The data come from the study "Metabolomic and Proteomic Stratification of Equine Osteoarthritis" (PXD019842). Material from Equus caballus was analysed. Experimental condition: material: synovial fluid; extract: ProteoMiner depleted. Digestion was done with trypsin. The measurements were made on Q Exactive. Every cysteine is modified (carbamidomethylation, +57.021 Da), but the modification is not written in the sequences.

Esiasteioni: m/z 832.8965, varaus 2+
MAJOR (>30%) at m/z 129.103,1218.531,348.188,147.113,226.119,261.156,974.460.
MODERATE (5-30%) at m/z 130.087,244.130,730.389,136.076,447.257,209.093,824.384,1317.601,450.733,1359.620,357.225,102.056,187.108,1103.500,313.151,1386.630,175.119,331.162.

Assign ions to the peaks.
147.113 → y1
261.156 → y2
348.188 → y3
447.257 → y4
357.225 → b3
730.389 → b6
974.460 → b8
1103.500 → b9
1218.531 → b10
1317.601 → b11
129.103 → y1-H2O
130.087 → y1-NH3
244.130 → y2-NH3
331.162 → y3-NH3
1386.630 → b12-H2O
824.384 → p-NH3 2+
187.108 → internal VS
102.056 → imm E

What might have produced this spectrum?
RISPFEEDEDVSNK
Estimated probability: 0.99

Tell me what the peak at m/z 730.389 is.
The ion b6 accounts for m/z 730.389: the first 6 residues (RISPFE), charge 1+.